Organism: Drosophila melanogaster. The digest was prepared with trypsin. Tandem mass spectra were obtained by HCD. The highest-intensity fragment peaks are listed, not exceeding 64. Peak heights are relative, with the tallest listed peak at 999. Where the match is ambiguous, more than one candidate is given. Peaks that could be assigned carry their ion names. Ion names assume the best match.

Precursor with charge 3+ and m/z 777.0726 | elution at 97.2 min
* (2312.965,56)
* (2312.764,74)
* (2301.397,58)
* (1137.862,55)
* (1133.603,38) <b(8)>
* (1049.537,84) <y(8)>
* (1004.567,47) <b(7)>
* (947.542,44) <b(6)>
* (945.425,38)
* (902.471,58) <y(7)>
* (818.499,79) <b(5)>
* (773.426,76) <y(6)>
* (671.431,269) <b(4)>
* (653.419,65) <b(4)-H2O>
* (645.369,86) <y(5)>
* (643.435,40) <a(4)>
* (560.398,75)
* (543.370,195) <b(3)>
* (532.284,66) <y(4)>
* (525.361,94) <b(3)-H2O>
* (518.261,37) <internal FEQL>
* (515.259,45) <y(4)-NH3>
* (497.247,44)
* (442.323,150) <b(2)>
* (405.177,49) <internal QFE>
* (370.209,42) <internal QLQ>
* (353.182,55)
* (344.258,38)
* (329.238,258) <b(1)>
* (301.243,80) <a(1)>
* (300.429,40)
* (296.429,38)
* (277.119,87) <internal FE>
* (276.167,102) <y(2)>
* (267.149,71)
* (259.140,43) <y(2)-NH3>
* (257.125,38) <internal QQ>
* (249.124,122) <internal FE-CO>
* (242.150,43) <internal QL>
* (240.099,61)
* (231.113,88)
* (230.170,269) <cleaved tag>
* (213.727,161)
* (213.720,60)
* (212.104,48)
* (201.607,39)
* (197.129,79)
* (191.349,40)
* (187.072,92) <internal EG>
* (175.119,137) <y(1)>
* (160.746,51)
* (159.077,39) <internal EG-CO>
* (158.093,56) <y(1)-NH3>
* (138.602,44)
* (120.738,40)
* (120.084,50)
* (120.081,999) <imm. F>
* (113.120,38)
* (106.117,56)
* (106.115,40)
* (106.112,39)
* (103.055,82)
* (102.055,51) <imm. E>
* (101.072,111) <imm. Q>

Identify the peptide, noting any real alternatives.
(tmt)-VLTQFEGEFFEQLQQTR [99%]